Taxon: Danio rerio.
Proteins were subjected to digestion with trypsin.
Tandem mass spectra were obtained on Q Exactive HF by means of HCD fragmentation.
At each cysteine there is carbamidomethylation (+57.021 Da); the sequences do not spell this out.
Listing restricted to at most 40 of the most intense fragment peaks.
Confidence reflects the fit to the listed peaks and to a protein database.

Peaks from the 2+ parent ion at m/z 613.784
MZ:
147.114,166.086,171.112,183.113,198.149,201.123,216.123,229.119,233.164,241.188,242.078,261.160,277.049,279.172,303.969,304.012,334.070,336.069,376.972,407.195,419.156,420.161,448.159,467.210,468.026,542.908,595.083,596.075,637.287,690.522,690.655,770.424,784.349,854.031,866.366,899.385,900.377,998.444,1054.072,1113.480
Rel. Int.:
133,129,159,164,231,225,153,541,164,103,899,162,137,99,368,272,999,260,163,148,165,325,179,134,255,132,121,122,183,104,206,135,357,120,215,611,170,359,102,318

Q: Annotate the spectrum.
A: y1 147.114; y3 407.195; y5 637.287; y6 784.349; y7 899.385; y8 998.444; y9 1113.480; b2 229.119; a2 201.123

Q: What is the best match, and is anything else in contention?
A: LDVDFTEMEK
Assignment confidence: almost certain
Not ruled out: none in contention

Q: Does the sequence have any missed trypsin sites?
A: The peptide contains none.